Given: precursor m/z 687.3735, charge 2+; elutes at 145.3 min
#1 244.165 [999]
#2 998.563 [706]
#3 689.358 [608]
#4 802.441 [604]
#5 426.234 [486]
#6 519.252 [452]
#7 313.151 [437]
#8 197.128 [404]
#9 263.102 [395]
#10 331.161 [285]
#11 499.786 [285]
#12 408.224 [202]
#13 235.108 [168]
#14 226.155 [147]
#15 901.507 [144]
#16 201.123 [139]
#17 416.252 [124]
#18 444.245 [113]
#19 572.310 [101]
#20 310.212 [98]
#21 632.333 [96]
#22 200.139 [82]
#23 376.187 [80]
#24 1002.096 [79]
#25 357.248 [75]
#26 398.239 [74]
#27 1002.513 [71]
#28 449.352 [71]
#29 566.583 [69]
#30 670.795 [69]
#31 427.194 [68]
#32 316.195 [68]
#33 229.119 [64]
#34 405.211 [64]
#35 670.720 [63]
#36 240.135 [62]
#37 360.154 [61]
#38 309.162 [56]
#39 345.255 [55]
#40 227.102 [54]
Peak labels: int. PV (197.128), int. DI-CO (201.123), int. DI (229.119), a2 (235.108), b2 (263.102), int. IPV (310.212), b3 (376.187), y4 (405.211), y11(2+) (499.786), y6 (519.252), b5 (572.310), y7 (632.333), y8 (689.358), y9 (802.441), y10 (901.507), y11 (998.563)
Proposed sequence: FDIPVIGIGGSNGK
Reliability: confident, 99%
Calculated mass: 1372.7351 Da
Matched intensity: 53%
Cleavages seen: 8 of 13
Source protein: UDP-N-acetylmuramoyl-tripeptide--D-alanyl-D-alanine ligase (murF, Q8KGD0)
Protein positions: 114-127
Species: Chlorobaculum tepidum
Order not fixed by the main ion series: F1-D2, S11-K14

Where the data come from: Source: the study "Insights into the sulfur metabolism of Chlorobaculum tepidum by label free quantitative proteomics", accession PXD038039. This one is from Chlorobaculum tepidum TLS. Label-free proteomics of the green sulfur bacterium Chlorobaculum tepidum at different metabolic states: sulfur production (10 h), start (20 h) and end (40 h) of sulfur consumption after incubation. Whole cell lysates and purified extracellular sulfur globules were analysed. Protease used: trypsin. Fragmentation: HCD.